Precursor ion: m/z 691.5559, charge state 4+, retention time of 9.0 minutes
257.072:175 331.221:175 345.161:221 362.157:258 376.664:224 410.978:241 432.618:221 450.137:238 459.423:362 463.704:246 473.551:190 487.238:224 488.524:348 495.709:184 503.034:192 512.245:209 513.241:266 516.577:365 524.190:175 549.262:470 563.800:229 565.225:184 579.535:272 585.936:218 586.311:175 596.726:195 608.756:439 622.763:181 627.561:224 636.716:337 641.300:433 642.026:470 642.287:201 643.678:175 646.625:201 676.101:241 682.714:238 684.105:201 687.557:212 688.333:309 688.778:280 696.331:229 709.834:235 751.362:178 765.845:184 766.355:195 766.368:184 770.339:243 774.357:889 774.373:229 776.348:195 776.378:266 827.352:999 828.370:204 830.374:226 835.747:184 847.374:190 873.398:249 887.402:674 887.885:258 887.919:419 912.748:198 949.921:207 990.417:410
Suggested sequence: SHHLAHYRASEEEPEYGEESRSY [probable]
Chemical formula: C118H167N35O43; Monoisotopic mass: 2762.1957 Da; Precursor error: -0.4 ppm; Explained intensity: 34%; Bonds covered: 8 of 22; Precursor neutral mass: 2762.194 Da
Fragment annotation:
- 512.245: y4
- 641.300: y5 +E
- 770.339: y6 +E
- 827.352: y7 +G
- 990.417: y8 +Y
- 495.709: y8^2
- 608.756: y10^2 +PE
- 362.157: b3 +SHH
- 709.834: b12^2
- 473.551: b12^3
- 774.357: b13^2 +E
- 516.577: b13^3
- 887.402: b15^2 +PE
- 376.664: y6-H2O^2
- 765.845: b13-NH3^2

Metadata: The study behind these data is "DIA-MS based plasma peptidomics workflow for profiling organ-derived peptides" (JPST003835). The sample was prepared from Mus musculus. The sample: material: cerebellum; extract: endogenous peptide extract. Keep in mind that nobody digested this sample with a protease before measuring it. The measurements were made on timsTOF HT.